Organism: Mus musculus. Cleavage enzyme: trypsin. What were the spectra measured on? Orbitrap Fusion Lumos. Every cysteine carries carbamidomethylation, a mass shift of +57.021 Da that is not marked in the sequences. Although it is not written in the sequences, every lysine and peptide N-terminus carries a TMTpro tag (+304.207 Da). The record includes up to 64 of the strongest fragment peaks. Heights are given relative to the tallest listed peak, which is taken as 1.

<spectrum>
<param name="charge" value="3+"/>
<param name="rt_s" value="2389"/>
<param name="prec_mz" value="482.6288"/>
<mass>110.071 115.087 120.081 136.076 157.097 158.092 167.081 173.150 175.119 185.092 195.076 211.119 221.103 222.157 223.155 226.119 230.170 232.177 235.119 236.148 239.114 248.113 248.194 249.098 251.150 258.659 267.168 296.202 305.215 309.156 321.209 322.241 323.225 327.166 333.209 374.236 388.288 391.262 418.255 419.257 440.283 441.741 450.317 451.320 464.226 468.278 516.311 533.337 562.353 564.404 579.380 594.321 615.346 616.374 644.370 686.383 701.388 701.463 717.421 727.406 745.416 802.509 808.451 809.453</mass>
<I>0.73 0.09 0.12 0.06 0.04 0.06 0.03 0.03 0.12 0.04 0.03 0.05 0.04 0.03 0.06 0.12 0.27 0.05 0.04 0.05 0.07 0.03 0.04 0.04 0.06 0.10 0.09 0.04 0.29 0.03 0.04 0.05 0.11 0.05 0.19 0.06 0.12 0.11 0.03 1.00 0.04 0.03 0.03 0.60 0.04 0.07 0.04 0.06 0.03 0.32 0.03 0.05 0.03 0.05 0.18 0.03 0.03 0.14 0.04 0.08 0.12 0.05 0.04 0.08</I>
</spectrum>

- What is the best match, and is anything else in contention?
  NPQTHLK
Match confidence: 99%

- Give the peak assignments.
  immonium H (110.071); TH-CO internal (211.119); TH-H2O internal (221.103); HL-CO internal (223.155); PQ internal (226.119); TH internal (239.114); HL internal (251.150); tag ion (305.215); PQT-H2O internal (309.156); PQT internal (327.166); a1 (391.262); b1 (419.257); b5^2+ (441.741); y1 (451.320); PQTH internal (464.226); b2 (516.311); y2 (564.404); a3 (616.374); b3 (644.370); y3 (701.463); a4 (717.421); b4-H2O (727.406); b4 (745.416); y4 (802.509)